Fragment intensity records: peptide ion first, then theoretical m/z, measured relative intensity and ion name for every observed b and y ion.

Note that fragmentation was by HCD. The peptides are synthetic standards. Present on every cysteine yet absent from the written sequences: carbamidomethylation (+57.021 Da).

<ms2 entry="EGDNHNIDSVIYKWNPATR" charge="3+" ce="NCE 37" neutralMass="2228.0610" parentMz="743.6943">
<MZ>175.119 436.741 444.257 553.200 558.299 667.243 744.379 872.474 895.354 982.386 1035.537 1081.454 1148.621 1194.539</MZ>
<h>0.24 0.07 0.32 0.05 0.40 0.05 1.00 0.46 0.04 0.05 0.53 0.15 0.12 0.13</h>
<label>"y1" "y7²⁺" "y4" "b5" "y5" "b6" "y6" "y7" "b8" "b9" "y8" "b10" "y9" "b11"</label>
</ms2>

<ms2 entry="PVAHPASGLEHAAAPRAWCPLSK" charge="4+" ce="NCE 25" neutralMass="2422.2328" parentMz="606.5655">
<MZ>147.113 197.128 268.166 287.161 405.224 488.922 548.780 557.795 584.299 593.313 607.317 628.832 664.351 673.679 730.706 743.044 759.716 959.495 1010.015</MZ>
<h>0.01 0.02 0.01 0.01 0.02 0.02 0.01 0.01 0.02 0.01 1.00 0.01 0.03 0.07 0.01 0.04 0.01 0.01 0.01</h>
<label>"y1" "b2" "b3" "b6²⁺" "b4" "y13³⁺" "b11²⁺" "y9²⁺" "b12²⁺" "y10²⁺" "b18³⁺" "y11²⁺" "y12²⁺" "y19³⁺" "b21³⁺" "y21³⁺" "b22³⁺" "b10" "y19²⁺"</label>
</ms2>

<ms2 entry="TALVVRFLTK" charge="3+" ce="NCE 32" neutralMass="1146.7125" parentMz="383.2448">
<MZ>147.113 173.092 248.160 286.176 361.245 382.245 431.779 488.321 508.313 523.840 664.414 763.482 862.551 900.567 975.635</MZ>
<h>0.70 0.71 0.47 0.04 0.06 0.16 0.50 0.58 0.06 0.18 0.19 1.00 0.73 0.06 0.03</h>
<label>"y1" "b2" "y2" "b3" "y3" "y6²⁺" "y7²⁺" "y8²⁺" "y4" "y9²⁺" "y5" "y6" "y7" "b8" "y8"</label>
</ms2>